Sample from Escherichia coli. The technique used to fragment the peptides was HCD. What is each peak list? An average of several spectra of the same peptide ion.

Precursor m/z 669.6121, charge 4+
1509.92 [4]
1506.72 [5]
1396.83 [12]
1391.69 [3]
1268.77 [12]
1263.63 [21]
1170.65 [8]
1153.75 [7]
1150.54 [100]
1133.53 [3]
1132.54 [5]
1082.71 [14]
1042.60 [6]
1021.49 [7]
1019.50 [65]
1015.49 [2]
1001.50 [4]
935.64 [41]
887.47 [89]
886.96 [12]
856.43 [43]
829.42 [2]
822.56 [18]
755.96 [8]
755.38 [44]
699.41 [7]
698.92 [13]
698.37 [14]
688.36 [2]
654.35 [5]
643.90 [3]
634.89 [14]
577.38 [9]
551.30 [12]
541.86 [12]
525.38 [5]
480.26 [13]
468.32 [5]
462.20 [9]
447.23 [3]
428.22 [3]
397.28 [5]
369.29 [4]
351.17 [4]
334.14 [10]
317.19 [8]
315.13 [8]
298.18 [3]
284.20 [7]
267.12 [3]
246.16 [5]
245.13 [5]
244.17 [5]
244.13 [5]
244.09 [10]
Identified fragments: y2 +AR 246.16, y3 +A 317.19, y4 +Y 480.26, y5 +A 551.30, y6 +F 698.37, y7 +G 755.38, y8 +T 856.43, y9 +Y 1019.50, b3 +ILG 284.20, b4 +L 397.28, b5 +K 525.38, b8 +PTV 822.56, b9 +I 935.64, b9 2+ 468.32, b10 +F 1082.71, b10 2+ 541.86, b11 +A 1153.75, b11 2+ 577.38, b12 +D 1268.77, b12 2+ 634.89, b13 +Q 1396.83, b13 2+ 698.92, b14 +I 1509.92, y9-H2O 1001.50, a4 369.29, DQ internal 244.09, PTV internal 298.18, ADQ internal 315.13, FAD internal 334.14, ADQI internal 428.22, IFAD internal 447.23, FADQ internal 462.20, b13 2+ M+1 699.41
Call: ILGLKPTVIFADQIM(ox)YTGFAYAAR
Assignment confidence: firm, 99%
Runners-up: none
Cleavages seen: 18 of 23 | Protein's organism: Escherichia coli | Stretches of unproven order: I1-G3, P6-V8, A23-R24